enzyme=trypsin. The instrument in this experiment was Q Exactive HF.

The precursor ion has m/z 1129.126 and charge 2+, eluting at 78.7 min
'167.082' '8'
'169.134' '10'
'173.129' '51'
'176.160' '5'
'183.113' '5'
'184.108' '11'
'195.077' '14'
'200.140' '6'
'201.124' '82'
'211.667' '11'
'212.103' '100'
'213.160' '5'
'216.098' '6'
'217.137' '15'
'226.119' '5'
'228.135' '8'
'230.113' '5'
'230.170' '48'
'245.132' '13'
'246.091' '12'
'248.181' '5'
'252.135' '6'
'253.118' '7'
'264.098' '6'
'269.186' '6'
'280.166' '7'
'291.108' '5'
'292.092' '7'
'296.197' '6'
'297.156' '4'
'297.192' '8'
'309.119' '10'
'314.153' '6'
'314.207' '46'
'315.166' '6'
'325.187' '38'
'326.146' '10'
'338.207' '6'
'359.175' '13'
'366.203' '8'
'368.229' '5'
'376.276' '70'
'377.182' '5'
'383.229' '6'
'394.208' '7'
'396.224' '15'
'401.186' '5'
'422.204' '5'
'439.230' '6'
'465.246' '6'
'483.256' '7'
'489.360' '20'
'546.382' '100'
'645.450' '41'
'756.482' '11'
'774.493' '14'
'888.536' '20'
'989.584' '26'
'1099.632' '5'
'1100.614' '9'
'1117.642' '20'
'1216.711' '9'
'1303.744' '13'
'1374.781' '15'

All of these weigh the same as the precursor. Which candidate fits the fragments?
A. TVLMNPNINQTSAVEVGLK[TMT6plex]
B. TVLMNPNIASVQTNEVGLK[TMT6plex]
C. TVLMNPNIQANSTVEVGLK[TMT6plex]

B = TVLMNPNIASVQTNEVGLK[TMT6plex]. Number of matched b and y ions: 8 for A, 13 for B and 8 for C.

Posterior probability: 0.99
Annotated peaks: 173.13 a_2; 183.11 b_2-H2O; 184.11 int. NP-CO; 200.14 int. NI-CO; 201.12 b_2; 212.10 int. NP; 213.16 int. VL; 216.10 int. TN; 217.14 int. LM-CO; 228.14 int. NI; 230.11 int. QT; 230.17 tag ion; 245.13 int. LM; 246.09 int. MN; 296.20 b_3-H2O; 297.16 int. SVQ-H2O; 314.21 b_3; 315.17 int. SVQ; 325.19 int. PNI; 326.15 int. NPN; 359.18 int. LMN; 376.28 y_1; 396.22 int. PNIA; 439.23 int. NPNI; 483.26 int. PNIAS; 489.36 y_2; 546.38 y_3; 645.45 y_4; 756.48 y_5-H2O; 774.49 y_5; 888.54 y_6; 989.58 y_7; 1099.63 y_8-H2O; 1100.61 y_8-NH3; 1117.64 y_8; 1216.71 y_9; 1303.74 y_10; 1374.78 y_11